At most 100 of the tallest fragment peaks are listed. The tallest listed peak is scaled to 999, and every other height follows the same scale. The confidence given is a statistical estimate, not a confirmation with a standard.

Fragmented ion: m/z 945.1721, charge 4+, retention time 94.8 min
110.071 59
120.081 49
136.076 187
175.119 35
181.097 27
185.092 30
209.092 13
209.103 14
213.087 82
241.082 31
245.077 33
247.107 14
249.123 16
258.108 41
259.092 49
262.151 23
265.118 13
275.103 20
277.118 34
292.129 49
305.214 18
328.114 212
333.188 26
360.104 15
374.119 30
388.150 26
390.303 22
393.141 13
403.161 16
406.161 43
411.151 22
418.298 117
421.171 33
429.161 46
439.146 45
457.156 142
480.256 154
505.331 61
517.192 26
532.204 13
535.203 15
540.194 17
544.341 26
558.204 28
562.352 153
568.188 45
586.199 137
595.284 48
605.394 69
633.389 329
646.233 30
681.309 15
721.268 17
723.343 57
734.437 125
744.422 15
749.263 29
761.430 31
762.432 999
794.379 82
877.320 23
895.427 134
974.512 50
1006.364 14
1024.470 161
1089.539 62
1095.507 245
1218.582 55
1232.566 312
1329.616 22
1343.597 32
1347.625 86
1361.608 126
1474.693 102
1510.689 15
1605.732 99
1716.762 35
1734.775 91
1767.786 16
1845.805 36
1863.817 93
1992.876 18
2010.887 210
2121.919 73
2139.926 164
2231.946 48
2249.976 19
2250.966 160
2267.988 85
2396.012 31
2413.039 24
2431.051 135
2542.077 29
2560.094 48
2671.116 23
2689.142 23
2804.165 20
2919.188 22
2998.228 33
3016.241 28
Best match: [TMTpro]-LSGAEPDDEEYQEFEEMLEHAETAQDFASR, confident
Precursor error: -0.1 ppm; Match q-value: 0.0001; Protein: Vacuole membrane protein 1 (Vmp1, Q91ZQ0); Position in protein: 214-243; Species: Rattus norvegicus; Residues the ladder does not order: none
Fragment matches:
ion	m/z
y1+	175.119
y2+	262.151
y3+	333.188
y4+	480.256
y5+	595.284
y6+	723.343
y7+	794.379
y8+	895.427
y9+	1024.470
y10+	1095.507
y11+	1232.566
y12+	1361.608
y12++	681.309
y13+	1474.693
y14+	1605.732
y15+	1734.775
y16+	1863.817
y17+	2010.887
y18+	2139.926
y19+	2267.988
y20+	2431.051
y21+	2560.094
y22+	2689.142
y23+	2804.165
y24+	2919.188
y25+	3016.241
b1+	418.298
b2+	505.331
b3+	562.352
b4+	633.389
b5+	762.432
b7+	974.512
b8+	1089.539
b9+	1218.582
b10+	1347.625
b11+	1510.689
b13+	1767.786
y12-H2O+	1343.597
y15-H2O+	1716.762
y16-H2O+	1845.805
y17-H2O+	1992.876
y18-H2O+	2121.919
y19-H2O+	2249.976
y19-NH3+	2250.966
y20-H2O+	2413.039
y21-H2O+	2542.077
y22-H2O+	2671.116
y25-H2O+	2998.228
b3-H2O+	544.341
b5-H2O+	744.422
b10-H2O+	1329.616
a1+	390.303
a4+	605.394
a5+	734.437
int PD-CO	185.092
int HA	209.103
int PD	213.087
int EE-H2O	241.082
int DE	245.077
int EF-CO	249.123
int QE	258.108
int EE	259.092
int EF	277.118
int YQ	292.129
int PDD	328.114
int DDE	360.104
int DEE	374.119
int EFE-H2O	388.150
int EYQ-H2O	403.161
int EFE	406.161
int EYQ	421.171
int EPDD	457.156
int EFEE	535.203
int PDDEE	586.199
int PDDEEY	749.263
imm(H)	110.071
imm(F)	120.081
imm(Y)	136.076
intact tag	305.214

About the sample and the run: Source species: Rattus norvegicus. Sample conditions: material: hippocampus; time: aged (70 weeks old at start); tmt mix: ethanol gavage and water gavage rats; fraction: 3. Digestion enzyme: trypsin. The instrument used was Q Exactive HF.